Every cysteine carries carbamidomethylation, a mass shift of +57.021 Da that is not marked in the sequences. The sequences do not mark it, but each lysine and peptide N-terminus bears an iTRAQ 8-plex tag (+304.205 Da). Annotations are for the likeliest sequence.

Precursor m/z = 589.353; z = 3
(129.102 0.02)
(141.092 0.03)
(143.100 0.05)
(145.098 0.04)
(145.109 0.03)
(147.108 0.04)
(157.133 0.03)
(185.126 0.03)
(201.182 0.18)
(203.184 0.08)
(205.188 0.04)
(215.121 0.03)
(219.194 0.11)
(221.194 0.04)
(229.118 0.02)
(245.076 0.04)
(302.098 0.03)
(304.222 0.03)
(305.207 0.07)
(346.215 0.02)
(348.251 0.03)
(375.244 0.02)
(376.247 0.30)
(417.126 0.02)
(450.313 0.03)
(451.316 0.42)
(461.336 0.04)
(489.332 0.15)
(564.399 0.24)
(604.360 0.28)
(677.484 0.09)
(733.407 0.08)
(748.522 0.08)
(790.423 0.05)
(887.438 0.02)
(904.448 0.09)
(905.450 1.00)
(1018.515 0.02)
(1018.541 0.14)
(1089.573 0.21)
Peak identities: {"y1 +K": 451.316, "y2 +L": 564.399, "y3 +L": 677.484, "y4 +A": 748.522, "b1 +A": 376.247, "b2 +L": 489.332, "b3 +D": 604.360, "b4 +E": 733.407, "b5 +G": 790.423, "b6 +D": 905.450, "b7 +I": 1018.541, "b8 +A": 1089.573, "b6-H2O": 887.438, "a1": 348.251, "a2": 461.336, "internal IA-CO": 157.133, "internal IA": 185.126, "internal LD": 229.118, "internal DE": 245.076, "internal DEG": 302.098, "internal DEGD": 417.126}
Proposed peptide: ALDEGDIALLK
Probability correct: 99%
Monoisotopic mass: 1765.0447 Da
Share of listed intensity explained: 77%
Backbone bonds with an ion: 10 of 10
From protein: 26S proteasome regulatory subunit 7 (Psmc2, P46471)
Taxon: Mus musculus
Neutral mass: 1765.037 Da
Stretches of unproven order: none

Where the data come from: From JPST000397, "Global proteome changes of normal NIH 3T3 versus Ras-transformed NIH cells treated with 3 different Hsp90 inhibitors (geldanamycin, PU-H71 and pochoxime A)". Source species: Mus musculus. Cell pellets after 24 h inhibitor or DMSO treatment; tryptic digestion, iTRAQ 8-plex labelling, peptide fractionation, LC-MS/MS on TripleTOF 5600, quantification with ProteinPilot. Recorded for this sample: material: cultured fibroblast cells; time: 24 h treatment; medium: DMEM with 10% fetal bovine serum; mixed in run: normal NIH-3T3 and Ras-transformed NIH-3T3 cells treated with vehicle (DMSO), geldanamycin, PU-H71 or pochoxime A. Cleavage enzyme: trypsin. The peptides were measured on TripleTOF 5600.